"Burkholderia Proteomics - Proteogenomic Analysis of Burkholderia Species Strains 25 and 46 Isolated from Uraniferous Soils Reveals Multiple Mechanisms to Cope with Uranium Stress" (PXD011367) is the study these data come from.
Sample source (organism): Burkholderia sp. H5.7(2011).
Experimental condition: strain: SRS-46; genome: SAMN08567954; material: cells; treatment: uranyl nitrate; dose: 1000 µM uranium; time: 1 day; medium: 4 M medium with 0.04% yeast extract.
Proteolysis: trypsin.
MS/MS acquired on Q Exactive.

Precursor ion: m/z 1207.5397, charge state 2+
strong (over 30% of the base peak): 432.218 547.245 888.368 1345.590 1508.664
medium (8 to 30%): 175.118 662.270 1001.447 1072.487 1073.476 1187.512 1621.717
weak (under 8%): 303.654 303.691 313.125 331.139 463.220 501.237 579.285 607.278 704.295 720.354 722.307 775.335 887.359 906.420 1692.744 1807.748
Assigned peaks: 175.118: y1+ +R, 432.218: y4+ +GAE, 547.245: y5+ +N(+0.98), 662.270: y6+ +D, 888.368: y8+ +PE, 1001.447: y9+ +L, 1072.487: y10+ +A, 1187.512: y11+ +D, 1345.590: y13+ +GT, 1508.664: y14+ +Y, 1621.717: y15+ +L, 1692.744: y16+ +A, 331.139: b3+ +WGS, 607.278: b5+ +LY, 722.307: b6+ +D, 906.420: b8+ +AL, 313.125: b3-H2O+, 704.295: b6-H2O+, 775.335: b7-H2O+, 579.285: a5+
Peptide call: WGSLYDALYGTDALPEDN(+0.98)GAER
Estimated probability: 99%
Modified residues: deamidation on N18
Elemental formula: C106H152N26O39
Calculated monoisotopic mass: 2413.0710 Da
Precursor error: -2.5 ppm
Explained intensity: 90%
Backbone bonds with an ion: 14 of 21
Protein match: Malate synthase G (glcB, A0AB73G1G5)